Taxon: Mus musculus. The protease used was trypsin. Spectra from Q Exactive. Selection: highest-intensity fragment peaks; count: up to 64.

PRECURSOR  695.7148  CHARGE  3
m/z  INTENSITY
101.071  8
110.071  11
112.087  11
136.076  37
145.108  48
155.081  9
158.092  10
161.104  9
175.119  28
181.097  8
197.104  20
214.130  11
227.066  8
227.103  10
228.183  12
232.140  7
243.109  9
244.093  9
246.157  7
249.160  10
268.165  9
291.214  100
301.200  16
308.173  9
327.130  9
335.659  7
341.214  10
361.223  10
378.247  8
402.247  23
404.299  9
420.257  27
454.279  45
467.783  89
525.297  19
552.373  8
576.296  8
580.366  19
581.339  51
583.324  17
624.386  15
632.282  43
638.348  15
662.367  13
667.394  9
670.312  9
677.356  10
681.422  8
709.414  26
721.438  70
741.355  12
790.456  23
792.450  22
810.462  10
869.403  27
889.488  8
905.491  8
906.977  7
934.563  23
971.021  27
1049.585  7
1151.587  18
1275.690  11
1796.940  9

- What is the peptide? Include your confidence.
  (+144.10)-YK(+144.10)ETPEN(+0.98)GRPGIYK(+144.10)
Chance of being right: 99%

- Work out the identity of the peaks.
  291.214 y1, 454.279 y2, 624.386 y4, 721.438 y5, 361.223 y5++, 934.563 y7, 467.783 y7++, 1049.585 y8, 525.297 y8++, 1275.690 y10, 638.348 y10++, 889.488 y13++, 308.173 b1, 580.366 b2, 709.414 b3, 810.462 b4, 1151.587 b7, 576.296 b7++, 792.450 b4-H2O, 552.373 a2, 681.422 a3, 155.081 PG internal, 214.130 GR internal, 227.103 PE internal, 268.165 PGI internal, 402.247 K(+144.10)E internal, 112.087 imm. R-NH3, 136.076 imm. Y, 145.108 cleaved tag

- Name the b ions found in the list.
  b1, b2, b3, b4 and b7.